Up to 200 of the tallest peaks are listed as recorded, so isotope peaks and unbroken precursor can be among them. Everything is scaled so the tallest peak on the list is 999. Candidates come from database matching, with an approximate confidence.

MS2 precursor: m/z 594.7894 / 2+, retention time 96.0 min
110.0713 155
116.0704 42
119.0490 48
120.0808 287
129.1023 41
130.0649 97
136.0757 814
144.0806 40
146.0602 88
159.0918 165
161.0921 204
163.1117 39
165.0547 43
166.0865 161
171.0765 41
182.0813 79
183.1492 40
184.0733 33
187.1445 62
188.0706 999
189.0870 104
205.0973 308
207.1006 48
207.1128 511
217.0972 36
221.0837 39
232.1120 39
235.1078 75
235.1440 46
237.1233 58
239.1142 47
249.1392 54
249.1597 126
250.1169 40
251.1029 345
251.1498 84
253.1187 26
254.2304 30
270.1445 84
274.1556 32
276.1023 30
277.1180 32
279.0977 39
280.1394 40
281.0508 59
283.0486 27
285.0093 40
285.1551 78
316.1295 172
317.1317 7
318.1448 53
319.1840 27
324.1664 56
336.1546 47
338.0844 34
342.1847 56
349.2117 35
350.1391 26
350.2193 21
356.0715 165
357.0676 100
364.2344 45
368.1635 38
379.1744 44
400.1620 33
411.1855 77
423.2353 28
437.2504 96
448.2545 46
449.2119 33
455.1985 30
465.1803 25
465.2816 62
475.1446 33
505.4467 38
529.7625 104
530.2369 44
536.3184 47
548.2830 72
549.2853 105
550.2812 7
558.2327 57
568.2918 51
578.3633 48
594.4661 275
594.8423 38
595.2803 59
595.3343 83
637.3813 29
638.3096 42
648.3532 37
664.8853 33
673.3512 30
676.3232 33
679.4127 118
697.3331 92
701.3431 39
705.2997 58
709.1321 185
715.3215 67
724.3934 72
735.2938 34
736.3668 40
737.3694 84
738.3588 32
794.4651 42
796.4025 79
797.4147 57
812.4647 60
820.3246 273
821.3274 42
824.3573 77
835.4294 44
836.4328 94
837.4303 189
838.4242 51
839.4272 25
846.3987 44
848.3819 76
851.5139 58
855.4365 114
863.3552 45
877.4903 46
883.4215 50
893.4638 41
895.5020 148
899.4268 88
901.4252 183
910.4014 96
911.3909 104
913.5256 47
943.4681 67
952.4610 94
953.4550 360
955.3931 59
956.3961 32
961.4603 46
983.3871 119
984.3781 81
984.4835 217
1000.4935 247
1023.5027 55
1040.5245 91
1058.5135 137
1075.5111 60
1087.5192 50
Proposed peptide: TSVSVHLMEW
Confidence in the match: firm
Alternative assignments: nothing close
Molecular formula: C53H81N13O16S
Explained intensity: 20%
Cleavages seen: 7 of 9
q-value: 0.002
Species: Homo sapiens
Precursor neutral mass: 1187.564 Da
Order not shown by the fragments: S4-V5, H6-L7
Fragment ions: 205.0973 y1; 465.1803 y3; 715.3215 y5; 901.4252 y7; 1000.4935 y8; 1087.5192 y9; 189.0870 b2; 724.3934 b7; 855.4365 b8; 984.4835 b9; 316.1295 y2-H2O; 883.4215 y7-H2O; 171.0765 b2-H2O; 270.1445 b3-H2O; 837.4303 b8-H2O; 161.0921 a2; 324.1664 internal SVH; 350.2193 internal VHL; 423.2353 internal VSVH; 437.2504 internal SVHL; 110.0713 imm H; 159.0918 imm W; 317.1317 y2-H2O isotope

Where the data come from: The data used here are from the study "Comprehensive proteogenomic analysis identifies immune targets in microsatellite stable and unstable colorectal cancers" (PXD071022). Sample source (organism): Homo sapiens. Recorded for this sample: material: primary tumor tissue (colon); clinical group: colorectal adenocarcinoma; extract: HLA class I peptides (W6/32 immunoprecipitation). The peptides under study were measured in the absence of a protease digestion step. Measurements were performed with Orbitrap Ascend as the instrument.